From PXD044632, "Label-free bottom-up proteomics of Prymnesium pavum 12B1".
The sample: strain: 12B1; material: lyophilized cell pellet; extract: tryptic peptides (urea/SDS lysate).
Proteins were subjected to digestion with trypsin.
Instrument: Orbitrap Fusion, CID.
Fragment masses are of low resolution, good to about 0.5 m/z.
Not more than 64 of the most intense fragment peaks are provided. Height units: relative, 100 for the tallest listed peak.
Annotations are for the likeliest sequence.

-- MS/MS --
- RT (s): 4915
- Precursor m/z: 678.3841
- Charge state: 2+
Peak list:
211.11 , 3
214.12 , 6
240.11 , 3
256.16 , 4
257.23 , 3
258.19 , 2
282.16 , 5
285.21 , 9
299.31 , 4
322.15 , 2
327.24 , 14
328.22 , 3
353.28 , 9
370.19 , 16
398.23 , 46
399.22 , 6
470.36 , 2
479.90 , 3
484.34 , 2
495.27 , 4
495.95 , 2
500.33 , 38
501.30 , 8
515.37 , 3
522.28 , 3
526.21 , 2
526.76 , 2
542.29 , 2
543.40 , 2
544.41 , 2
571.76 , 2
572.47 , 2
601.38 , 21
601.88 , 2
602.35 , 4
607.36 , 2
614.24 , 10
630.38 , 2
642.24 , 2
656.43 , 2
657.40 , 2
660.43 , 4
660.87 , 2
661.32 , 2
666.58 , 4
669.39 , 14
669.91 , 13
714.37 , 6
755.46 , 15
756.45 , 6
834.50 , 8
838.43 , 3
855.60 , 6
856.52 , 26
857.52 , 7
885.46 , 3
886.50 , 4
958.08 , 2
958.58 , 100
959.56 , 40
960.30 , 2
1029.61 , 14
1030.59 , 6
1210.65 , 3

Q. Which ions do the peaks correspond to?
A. 500.33 [y4] | 601.38 [y5 +T] | 714.37 [y6 +L] | 958.58 [y8 +PF] | 479.90 [y8²⁺] | 1029.61 [y9 +A] | 515.37 [y9²⁺] | 607.36 [y11²⁺ +AL] | 214.12 [b3 +AAA] | 327.24 [b4 +L] | 398.23 [b5 +A] | 495.27 [b6 +P] | 642.24 [b7 +F] | 755.46 [b8 +L] | 856.52 [b9 +T] | 838.43 [b9-H2O] | 299.31 [a4] | 370.19 [a5] | 669.39 [precursor-H2O²⁺] | 399.22 [b5 iso1] | 501.30 [y4 iso1] | 756.45 [b8 iso1] | 857.52 [b9 iso1] | 959.56 [y8 iso1] | 1030.59 [y9 iso1]

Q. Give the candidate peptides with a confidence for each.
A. AAALAPFLTPQQK
How sure: firm

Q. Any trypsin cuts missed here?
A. No, none.

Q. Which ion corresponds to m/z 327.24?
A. At m/z 327.24 the ion is b4, which denotes the first 4 residues (AAAL), charge 1+.

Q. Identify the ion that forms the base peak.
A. m/z 958.58 is identified as y8, representing the last 8 residues (PFLTPQQK), charge 1+.

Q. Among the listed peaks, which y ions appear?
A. y4, y5, y6, y8, y9 and y11.